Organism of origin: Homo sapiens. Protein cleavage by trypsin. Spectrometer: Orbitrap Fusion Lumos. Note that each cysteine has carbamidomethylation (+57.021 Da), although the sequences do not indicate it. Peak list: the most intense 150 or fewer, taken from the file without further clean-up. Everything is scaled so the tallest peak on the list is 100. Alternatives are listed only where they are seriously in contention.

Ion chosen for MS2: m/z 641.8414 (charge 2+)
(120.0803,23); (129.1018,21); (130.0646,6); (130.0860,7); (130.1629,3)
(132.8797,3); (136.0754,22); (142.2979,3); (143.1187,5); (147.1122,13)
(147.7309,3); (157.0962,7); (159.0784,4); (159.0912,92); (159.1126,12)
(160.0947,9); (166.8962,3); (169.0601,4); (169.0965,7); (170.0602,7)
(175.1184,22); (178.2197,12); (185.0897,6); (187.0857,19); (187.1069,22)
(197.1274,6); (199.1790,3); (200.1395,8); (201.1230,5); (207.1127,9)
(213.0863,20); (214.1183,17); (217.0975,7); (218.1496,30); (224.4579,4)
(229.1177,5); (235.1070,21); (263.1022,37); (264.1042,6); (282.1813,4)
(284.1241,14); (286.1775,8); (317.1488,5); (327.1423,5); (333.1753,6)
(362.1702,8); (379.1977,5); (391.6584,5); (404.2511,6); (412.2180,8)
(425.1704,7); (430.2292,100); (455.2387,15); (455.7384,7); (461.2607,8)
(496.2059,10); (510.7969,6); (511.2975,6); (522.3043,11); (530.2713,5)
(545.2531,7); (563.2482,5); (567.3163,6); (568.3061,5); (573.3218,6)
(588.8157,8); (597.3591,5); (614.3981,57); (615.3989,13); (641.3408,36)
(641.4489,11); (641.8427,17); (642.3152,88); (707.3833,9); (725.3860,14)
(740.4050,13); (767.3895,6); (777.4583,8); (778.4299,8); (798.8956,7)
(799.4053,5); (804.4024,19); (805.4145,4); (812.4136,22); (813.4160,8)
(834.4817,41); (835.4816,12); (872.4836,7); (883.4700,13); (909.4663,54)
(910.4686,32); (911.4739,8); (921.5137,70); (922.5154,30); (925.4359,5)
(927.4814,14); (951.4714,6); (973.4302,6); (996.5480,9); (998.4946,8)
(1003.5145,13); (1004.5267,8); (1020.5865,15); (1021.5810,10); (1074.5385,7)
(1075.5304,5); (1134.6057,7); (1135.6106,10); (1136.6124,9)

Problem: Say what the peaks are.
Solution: 120.0803: immonium F; 129.1018: y1-H2O; 130.0860: y1-NH3; 147.1122: y1; 200.1395: y2-H2O; 201.1230: y2-NH3; 218.1496: y2; 235.1070: a2; 263.1022: b2; 264.1042: b2 isotope; 362.1702: b3; 461.2607: y8++; 510.7969: y9++; 511.2975: y9++ isotope; 567.3163: internal-PLLNE; 568.3061: y10++; 641.8427: parent++; 921.5137: y8; 922.5154: y8 isotope; 1020.5865: y9; 1021.5810: y9 isotope; 1135.6106: y10; 1136.6124: y10 isotope

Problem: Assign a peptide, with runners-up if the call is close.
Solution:
  FDVPLLNEHAK [99%]

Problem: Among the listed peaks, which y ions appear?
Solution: y1, y2, y8, y9 and y10.

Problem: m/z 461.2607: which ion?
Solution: m/z 461.2607: y8++, the last 8 residues (PLLNEHAK), charge 2+.